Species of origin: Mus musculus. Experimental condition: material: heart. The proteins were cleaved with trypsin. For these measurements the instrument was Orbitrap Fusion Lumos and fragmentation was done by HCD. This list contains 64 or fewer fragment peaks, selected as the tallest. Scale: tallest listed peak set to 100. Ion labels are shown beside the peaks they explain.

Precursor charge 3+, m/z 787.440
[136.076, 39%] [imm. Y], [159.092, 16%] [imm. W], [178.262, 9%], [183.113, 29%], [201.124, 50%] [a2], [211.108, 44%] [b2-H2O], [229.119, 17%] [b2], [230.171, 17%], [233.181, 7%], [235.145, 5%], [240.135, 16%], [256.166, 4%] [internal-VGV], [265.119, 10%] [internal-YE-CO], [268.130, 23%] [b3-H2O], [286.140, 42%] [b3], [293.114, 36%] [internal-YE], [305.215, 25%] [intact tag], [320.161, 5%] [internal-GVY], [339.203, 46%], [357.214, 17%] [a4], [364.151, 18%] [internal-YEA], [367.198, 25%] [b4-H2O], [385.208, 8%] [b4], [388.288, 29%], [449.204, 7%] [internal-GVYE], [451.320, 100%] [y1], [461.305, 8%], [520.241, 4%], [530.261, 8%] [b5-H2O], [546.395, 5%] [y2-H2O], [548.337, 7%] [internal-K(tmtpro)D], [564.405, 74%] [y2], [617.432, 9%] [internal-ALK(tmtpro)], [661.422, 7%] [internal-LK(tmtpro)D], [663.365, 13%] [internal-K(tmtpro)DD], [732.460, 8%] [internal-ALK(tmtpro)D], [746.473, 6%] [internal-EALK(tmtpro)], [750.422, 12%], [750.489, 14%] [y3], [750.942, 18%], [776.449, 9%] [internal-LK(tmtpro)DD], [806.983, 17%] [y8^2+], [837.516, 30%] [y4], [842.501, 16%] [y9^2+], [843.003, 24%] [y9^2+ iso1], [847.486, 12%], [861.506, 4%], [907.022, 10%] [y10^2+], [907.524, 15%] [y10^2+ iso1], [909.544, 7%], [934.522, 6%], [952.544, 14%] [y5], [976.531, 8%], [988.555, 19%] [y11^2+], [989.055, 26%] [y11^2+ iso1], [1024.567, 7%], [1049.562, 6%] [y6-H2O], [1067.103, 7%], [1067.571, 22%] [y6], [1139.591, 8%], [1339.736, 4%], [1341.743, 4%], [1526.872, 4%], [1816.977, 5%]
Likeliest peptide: EVGVYEALK(tmtpro)DDSWLK(tmtpro) - near certain
Modified residues: a TMTpro tag on K9 and a TMTpro tag on K15
Molecular formula: C96[13C]14H172N20[15N]4O32
Calculated mass: 2359.2921 Da
Explained intensity: 75%
Bonds covered: 12 of 14
Taxon: Mus musculus
Neutral mass: 2359.298 Da